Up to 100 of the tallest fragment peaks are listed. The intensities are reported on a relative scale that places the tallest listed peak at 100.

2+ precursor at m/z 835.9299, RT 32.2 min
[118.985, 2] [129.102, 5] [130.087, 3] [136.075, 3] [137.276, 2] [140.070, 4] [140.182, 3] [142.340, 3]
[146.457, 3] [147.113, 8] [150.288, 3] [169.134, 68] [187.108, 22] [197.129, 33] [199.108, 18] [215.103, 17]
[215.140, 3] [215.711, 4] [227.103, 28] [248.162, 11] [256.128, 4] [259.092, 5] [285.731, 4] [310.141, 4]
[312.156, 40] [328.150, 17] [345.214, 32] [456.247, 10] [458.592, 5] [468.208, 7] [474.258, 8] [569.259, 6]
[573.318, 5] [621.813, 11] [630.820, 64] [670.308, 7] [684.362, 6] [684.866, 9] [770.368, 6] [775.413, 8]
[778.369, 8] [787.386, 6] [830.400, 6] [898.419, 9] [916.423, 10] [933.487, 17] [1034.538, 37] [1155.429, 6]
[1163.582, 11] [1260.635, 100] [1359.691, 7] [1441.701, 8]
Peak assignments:
129.102 → y_1-18
130.087 → y_1-17
147.113 → y_1
169.134 → int VP-28
187.108 → a_2
197.129 → int VP
199.108 → int PT
215.103 → b_2
227.103 → int PE
248.162 → y_2
310.141 → int PET-18
312.156 → b_3
328.150 → int PET
345.214 → y_3
456.247 → y_4-18
474.258 → y_4
573.318 → y_5
621.813 → y_12-18^2
630.820 → y_12^2
775.413 → y_7
933.487 → y_9
1034.538 → y_10
1163.582 → y_11
1260.635 → y_12
1359.691 → y_13
Assignment: DVPVPETSATTVEPTK
Certainty: confident
Calculated mass: 1669.8410 Da
Precursor mass error: +2.5 ppm
Bonds covered: 12 of 15
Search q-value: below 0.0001
Stretches of unproven order: D1-V2, S8-A9

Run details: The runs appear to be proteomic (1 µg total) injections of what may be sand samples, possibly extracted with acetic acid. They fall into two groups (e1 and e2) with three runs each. Digested with trypsin. Precursors were fragmented using HCD.